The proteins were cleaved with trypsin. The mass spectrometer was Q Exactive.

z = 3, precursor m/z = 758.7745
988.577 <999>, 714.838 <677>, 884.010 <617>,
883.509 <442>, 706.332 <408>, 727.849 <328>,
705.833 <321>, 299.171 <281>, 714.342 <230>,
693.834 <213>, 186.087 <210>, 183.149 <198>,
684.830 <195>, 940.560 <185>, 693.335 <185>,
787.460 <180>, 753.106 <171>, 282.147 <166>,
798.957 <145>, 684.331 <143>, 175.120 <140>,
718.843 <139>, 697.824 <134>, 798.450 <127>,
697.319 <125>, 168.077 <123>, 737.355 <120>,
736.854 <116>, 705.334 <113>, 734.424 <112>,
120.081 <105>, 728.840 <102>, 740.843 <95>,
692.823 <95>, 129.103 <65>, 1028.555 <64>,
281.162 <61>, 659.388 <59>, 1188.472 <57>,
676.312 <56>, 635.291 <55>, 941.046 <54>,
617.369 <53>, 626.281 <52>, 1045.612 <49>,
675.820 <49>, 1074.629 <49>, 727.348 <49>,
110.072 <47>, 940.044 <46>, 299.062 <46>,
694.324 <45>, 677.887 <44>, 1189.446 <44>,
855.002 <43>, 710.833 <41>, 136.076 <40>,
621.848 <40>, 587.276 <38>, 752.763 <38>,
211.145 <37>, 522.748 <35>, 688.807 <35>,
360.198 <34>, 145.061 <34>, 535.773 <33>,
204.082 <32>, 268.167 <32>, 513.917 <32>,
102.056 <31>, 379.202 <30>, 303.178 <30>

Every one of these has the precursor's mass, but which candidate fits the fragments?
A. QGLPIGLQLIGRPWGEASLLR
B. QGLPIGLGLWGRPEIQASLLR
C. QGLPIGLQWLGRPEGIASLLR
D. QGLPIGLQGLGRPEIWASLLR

QGLPIGLQLIGRPWGEASLLR, listed as A.

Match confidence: secure, 99%
Ions assigned: {"y1": 175.12, "y9": 1028.56, "y12(2+)": 677.89, "y13(2+)": 734.42, "y14(2+)": 798.45, "y15(2+)": 855.00, "y16(2+)": 883.51, "y17(2+)": 940.04, "y18(2+)": 988.58, "y18(3+)": 659.39, "b2": 186.09, "b3": 299.17, "b2-H2O": 168.08, "b3-H2O": 281.16, "b3-NH3": 282.15, "b4-NH3": 379.20, "prec-H2O(3+)": 752.76, "prec-NH3(3+)": 753.11, "int GLP": 268.17, "imm E": 102.06, "y14(2+) 13C": 798.96, "y16(2+) 13C": 884.01}